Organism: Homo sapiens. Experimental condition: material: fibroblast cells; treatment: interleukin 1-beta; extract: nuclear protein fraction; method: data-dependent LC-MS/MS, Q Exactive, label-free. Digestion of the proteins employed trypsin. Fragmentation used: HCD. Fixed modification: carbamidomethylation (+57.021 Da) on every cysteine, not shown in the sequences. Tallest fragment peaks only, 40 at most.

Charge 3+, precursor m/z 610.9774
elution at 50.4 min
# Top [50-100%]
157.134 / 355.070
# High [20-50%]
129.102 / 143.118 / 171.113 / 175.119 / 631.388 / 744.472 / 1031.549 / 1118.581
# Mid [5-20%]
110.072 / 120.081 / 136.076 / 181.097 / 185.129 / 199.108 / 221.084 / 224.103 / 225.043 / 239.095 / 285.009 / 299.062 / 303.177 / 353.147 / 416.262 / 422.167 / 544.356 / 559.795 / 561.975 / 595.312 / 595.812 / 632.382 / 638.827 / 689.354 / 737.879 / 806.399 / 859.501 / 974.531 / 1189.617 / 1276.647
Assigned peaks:
175.119 y1
303.177 y2
416.262 y3
544.356 y4
631.388 y5
744.472 y6
859.501 y7
974.531 y8
1031.549 y9
1118.581 y10
559.795 y10^2+
1189.617 y11
595.312 y11^2+
1276.647 y12
638.827 y12^2+
689.354 y13^2+
737.879 y14^2+
185.129 b2
157.134 a2
171.113 internal-PT-28
181.097 internal-PT-18
199.108 internal-PT
595.812 y11^2+ isotope
Peptide: AIN[Deamidated]GPTSASGDDISKLQR, 0.99
Molecular formula: C75H127N23O30; Intensity explained: 64%; Backbone bonds with an ion: 15 of 17; Source protein: RNA-binding protein FXR1 (FXR1, P51114); Residues: 579-596; Species: Homo sapiens; Neutral mass: 1829.910 Da